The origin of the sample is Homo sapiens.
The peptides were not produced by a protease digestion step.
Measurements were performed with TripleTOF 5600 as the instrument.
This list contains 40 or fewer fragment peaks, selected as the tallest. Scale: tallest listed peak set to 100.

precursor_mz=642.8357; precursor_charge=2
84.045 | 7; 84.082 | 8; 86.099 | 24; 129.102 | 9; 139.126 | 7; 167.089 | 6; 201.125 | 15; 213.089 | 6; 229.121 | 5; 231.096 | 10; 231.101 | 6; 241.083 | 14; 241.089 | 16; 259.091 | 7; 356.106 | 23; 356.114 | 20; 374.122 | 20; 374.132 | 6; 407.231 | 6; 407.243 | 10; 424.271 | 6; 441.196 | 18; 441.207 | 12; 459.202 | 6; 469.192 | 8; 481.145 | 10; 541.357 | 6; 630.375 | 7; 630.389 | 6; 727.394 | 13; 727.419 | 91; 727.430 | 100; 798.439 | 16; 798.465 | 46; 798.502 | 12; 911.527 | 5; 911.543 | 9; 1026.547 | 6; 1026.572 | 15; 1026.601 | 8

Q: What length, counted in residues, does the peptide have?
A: 11 residues.

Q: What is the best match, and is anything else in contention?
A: EEDIAPGLRVW (99%)

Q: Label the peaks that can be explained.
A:
- 727.430: y6
- 798.465: y7
- 86.099: immonium L/I
- 356.106: b3-H2O
- 374.122: b3
- 1026.572: y9
- 201.125: int(DI-CO)
- 241.083: b2-H2O
- 231.096: a2
- 911.543: y8
- 469.192: b4-H2O
- 259.091: b2
- 630.375: y5
- 84.045: immonium E-H2O
- 424.271: int(PGLR)
- 229.121: int(DI)

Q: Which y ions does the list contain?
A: y5, y6, y7, y8 and y9.

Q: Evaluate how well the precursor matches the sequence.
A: The m/z should be 642.8328 in theory, so the error is +4.5 ppm.